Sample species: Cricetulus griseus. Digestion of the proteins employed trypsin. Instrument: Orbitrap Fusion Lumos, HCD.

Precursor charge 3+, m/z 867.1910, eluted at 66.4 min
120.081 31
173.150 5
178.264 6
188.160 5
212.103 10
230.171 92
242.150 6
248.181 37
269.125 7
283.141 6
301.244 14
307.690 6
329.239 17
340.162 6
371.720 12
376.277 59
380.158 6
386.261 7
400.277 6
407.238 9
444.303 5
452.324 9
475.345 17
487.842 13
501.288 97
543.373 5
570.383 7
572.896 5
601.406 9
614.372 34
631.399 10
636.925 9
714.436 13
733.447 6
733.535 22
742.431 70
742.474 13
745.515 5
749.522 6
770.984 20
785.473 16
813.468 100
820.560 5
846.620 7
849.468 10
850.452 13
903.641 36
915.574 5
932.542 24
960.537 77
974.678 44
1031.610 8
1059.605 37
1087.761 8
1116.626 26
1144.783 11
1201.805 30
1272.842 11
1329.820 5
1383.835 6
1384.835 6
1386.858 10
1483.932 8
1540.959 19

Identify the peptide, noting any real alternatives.
* [+229.1629]-VGDLQAFVGPNAGGIAGLK[+229.1629]K[+229.1629] | secure, 99%

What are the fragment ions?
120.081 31 F immonium
173.150 5 unknown
178.264 6 unknown
188.160 5 unknown
212.103 10 int(PN)
230.171 92 cleaved tag
242.150 6 int(LQ)
248.181 37 unknown
269.125 7 int(GPN)
283.141 6 int(PNA)
301.244 14 a1
307.690 6 unknown
329.239 17 b1
340.162 6 int(GPNA)
371.720 12 unknown
376.277 59 y1
380.158 6 unknown
386.261 7 b2
400.277 6 unknown
407.238 9 unknown
444.303 5 unknown
452.324 9 y4^2+
475.345 17 unknown
487.842 13 y5^2+
501.288 97 b3
543.373 5 unknown
570.383 7 unknown
572.896 5 y7^2+
601.406 9 y8^2+
614.372 34 b4
631.399 10 unknown
636.925 9 y9^2+
714.436 13 a5
733.447 6 unknown
733.535 22 y2
742.431 70 b5
742.474 13 y11^2+
745.515 5 unknown
749.522 6 unknown
770.984 20 y12^2+
785.473 16 a6
813.468 100 b6
820.560 5 unknown
846.620 7 y3
849.468 10 unknown
850.452 13 unknown
903.641 36 y4
915.574 5 unknown
932.542 24 a7
960.537 77 b7
974.678 44 y5
1031.610 8 a8
1059.605 37 b8
1087.761 8 y6
1116.626 26 b9
1144.783 11 y7
1201.805 30 y8
1272.842 11 y9
1329.820 5 unknown
1383.835 6 unknown
1384.835 6 unknown
1386.858 10 unknown
1483.932 8 y11
1540.959 19 y12

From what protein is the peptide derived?
Amino acid transporter heavy chain SLC3A2 (A0A8C2QQ95), residues 161 to 180 (not unique: other genes encoding it, 3).

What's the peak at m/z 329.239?
It is b1 at m/z 329.239: the first residue (V), charge 1+.

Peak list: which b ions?
b1, b2, b3, b4, b5, b6, b7, b8 and b9.

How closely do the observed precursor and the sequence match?
The expected m/z is 867.1895, making the error +1.8 ppm.